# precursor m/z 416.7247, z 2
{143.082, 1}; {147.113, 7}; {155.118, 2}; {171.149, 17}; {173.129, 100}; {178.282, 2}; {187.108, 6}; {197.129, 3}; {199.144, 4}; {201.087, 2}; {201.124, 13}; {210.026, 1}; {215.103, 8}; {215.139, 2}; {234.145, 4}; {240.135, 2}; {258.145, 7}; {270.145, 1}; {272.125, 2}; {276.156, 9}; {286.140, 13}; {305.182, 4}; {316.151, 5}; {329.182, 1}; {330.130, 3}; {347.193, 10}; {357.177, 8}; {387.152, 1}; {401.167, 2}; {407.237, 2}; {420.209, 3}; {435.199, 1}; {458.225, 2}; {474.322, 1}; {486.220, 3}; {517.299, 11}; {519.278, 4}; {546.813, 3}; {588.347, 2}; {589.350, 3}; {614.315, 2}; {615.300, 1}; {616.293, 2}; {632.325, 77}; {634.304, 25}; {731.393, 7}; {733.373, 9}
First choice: TVDVAAEK, probability 90%
Modifications: none | Formula: C35H61N9O14 | Calculated mass: 831.4338 Da | Matched intensity: 73% | Cleavages seen: 6 of 7 | Precursor neutral mass: 831.435 Da
Identified fragments: 143.082 [internal AA], 147.113 [y1], 173.129 [a2], 187.108 [internal VD-CO], 201.087 [internal AE], 201.124 [b2], 215.103 [internal VD], 258.145 [y2-H2O], 272.125 [internal AAE], 276.156 [y2], 286.140 [internal DVA], 316.151 [b3], 329.182 [y3-H2O], 347.193 [y3], 357.177 [internal DVAA], 517.299 [y5], 614.315 [y6-H2O], 615.300 [y6-NH3], 632.325 [y6], 731.393 [y7]

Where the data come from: Species in the dataset: Homo sapiens and Mus musculus. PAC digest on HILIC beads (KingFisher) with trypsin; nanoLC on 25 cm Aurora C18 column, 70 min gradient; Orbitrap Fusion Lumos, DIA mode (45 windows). Recorded for this sample: genotype: JMJD5 catalytically dead mutant. The proteins were cleaved with trypsin. Which instrument and fragmentation? Orbitrap Fusion Lumos and HCD.